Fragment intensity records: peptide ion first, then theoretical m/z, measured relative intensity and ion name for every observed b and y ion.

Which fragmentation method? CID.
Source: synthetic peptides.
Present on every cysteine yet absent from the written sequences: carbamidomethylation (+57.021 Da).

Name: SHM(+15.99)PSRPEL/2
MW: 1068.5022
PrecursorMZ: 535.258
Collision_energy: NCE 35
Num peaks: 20
225.098 51 b2
235.097 1 b4(2+)
261.145 1 y2
301.169 1 y5(2+)
349.695 1 y6(2+)
356.663 1 b6(2+)
358.197 6 y3
372.134 38 b3
405.190 3 b7(2+)
423.213 6 y7(2+)
469.186 30 b4
491.742 10 y8(2+)
514.298 5 y4
556.218 1 b5
601.330 1 y5
698.383 100 y6
712.320 6 b6
809.372 2 b7
845.419 60 y7
938.415 1 b8

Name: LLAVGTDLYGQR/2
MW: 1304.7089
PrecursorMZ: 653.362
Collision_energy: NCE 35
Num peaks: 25
227.175 16 b2
298.213 27 b3
303.178 2 y2
360.199 20 y3
376.190 1 y6(2+)
397.281 18 b4
454.302 5 b5
455.225 2 y8(2+)
504.759 8 y9(2+)
523.262 20 y4
540.278 42 y10(2+)
555.350 4 b6
596.820 3 y11(2+)
636.346 11 y5
670.377 5 b7
751.373 15 y6
783.461 9 b8
852.421 19 y7
909.442 100 y8
946.524 13 b9
1003.546 3 b10
1008.511 28 y9
1079.548 27 y10
1131.604 4 b11
1192.632 1 y11

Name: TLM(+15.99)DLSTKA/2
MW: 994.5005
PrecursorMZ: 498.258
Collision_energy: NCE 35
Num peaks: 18
215.139 25 b2
218.150 6 y2
260.160 1 y5(2+)
319.198 6 y3
362.174 3 b3
391.192 15 y7(2+)
406.230 21 y4
447.734 9 y8(2+)
453.734 24 b8(2+)
477.201 5 b4
519.314 6 y5
590.285 28 b5
634.341 23 y6
677.317 7 b6
778.365 9 b7
781.376 100 y7
894.460 1 y8
906.460 1 b8

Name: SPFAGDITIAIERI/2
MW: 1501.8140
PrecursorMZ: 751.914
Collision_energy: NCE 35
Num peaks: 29
288.203 8 y2
332.160 14 b3
403.198 17 b4
408.253 1 y7(2+)
417.246 22 y3
460.219 4 b5
522.308 1 y9(2+)
530.330 32 y4
575.246 20 b6
586.338 1 y11(2+)
601.367 57 y5
659.872 19 y12(2+)
686.367 100 b13(2+)
688.330 25 b7
708.398 18 y13(2+)
714.451 29 y6
789.378 10 b8
815.499 74 y7
902.462 16 b9
928.583 33 y8
973.499 13 b10
1043.609 20 y9
1086.583 14 b11
1100.631 81 y10
1171.668 37 y11
1215.626 5 b12
1318.737 13 y12
1371.727 1 b13
1415.789 1 y13

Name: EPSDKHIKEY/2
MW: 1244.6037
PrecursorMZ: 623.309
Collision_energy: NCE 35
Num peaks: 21
182.081 2 y1
227.103 1 b2
311.124 13 y2
314.135 2 b3
345.184 4 y5(2+)
409.232 7 y6(2+)
429.162 4 b4
439.219 36 y3
510.261 36 y8(2+)
532.772 60 b9(2+)
552.303 27 y4
557.257 10 b5
558.788 100 y9(2+)
689.362 42 y5
694.315 2 b6
807.400 13 b7
817.457 17 y6
932.484 2 y7
935.495 13 b8
1064.537 2 b9
1116.568 1 y9

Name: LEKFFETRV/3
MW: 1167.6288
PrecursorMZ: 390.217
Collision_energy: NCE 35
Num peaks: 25
118.086 1 y1
186.118 1 b3(2+)
188.121 1 y3(2+)
243.134 10 b2
252.642 1 y4(2+)
259.652 1 b4(2+)
274.187 1 y2
326.177 2 y5(2+)
333.186 2 b5(2+)
371.229 1 b3
375.235 20 y3
397.708 2 b6(2+)
399.711 1 y6(2+)
448.232 1 b7(2+)
463.758 50 y7(2+)
504.278 14 y4
518.297 2 b4
526.282 2 b8(2+)
528.280 100 y8(2+)
651.346 3 y5
665.366 1 b5
794.408 1 b6
798.414 6 y6
895.456 1 b7
926.509 1 y7